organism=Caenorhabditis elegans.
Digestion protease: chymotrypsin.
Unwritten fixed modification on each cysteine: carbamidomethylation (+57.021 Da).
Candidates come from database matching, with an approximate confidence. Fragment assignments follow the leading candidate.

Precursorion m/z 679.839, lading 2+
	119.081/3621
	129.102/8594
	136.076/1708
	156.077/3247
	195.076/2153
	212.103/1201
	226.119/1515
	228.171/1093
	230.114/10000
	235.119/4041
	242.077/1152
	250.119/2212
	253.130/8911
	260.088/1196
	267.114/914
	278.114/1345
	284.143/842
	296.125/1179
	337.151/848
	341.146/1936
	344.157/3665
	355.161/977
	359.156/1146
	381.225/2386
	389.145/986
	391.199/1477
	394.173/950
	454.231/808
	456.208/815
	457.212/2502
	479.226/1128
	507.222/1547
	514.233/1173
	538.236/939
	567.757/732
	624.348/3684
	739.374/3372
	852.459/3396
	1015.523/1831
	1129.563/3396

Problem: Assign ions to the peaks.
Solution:
y1 +H	156.077
y2 +P	253.130
y3 +K	381.225
y6 +GSV	624.348
y7 +D	739.374
y8 +L	852.459
y9 +Y	1015.523
y10 +N	1129.563
b2 +TQ	230.114
b3 +N	344.157
b4 +Y	507.222
y2-H2O	235.119
b2-H2O	212.103
a4	479.226
internal VK	228.171
internal DGS-H2O	242.077
internal NY-CO	250.119
internal DGS	260.088
internal NY	278.114
internal DGSV	359.156
internal NYL	391.199
imm Y	136.076

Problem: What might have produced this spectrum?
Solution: TQNYLDGSVKPH
P(correct): 99%

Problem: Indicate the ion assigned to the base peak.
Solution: m/z 230.114 corresponds to b2, i.e. the first 2 residues (TQ), charge 1+.

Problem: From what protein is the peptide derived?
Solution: Protein disulfide-isomerase 2 (pdi-2, Q17770), residues 339 to 350.

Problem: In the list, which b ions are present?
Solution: b2, b3 and b4.